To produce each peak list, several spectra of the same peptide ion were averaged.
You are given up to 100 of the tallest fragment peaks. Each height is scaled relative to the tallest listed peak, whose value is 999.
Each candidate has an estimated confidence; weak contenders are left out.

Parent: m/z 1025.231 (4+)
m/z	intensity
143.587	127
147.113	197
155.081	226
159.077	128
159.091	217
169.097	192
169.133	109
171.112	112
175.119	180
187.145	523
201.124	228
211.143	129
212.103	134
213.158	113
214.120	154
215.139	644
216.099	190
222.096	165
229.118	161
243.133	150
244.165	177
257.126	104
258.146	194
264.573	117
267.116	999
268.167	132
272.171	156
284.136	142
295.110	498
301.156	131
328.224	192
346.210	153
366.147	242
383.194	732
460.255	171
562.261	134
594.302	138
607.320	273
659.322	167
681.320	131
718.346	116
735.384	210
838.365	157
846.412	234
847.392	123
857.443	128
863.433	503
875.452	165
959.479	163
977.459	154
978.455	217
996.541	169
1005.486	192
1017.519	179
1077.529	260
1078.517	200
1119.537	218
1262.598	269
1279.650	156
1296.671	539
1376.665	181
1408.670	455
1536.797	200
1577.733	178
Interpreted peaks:
y1	147.113
y3	346.210
y4	460.255
y5	607.320
y6	735.384
y7	863.433
y9	1077.529
y11	1262.598
y14	1577.733
b2	295.110
b3	366.147
b7	838.365
b13²⁺	718.346
b15²⁺	847.392
b17²⁺	977.459
y2-NH3	258.146
y7-NH3	846.412
b5-H2O	562.261
a2	267.116
int(PGI)	268.167
int(PGID)	383.194
y9 13C	1078.517
Matches:
  MYATLEEAIDAAREEFLADNPGIDAENAN[Deamidated]VQQFNAQK: 0.75
  MYATLEEAIDAAREEFLADNPGIDAEN[Deamidated]ANVQQFNAQK: 0.10

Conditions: Material from Escherichia coli was analysed. The fragments were produced by HCD.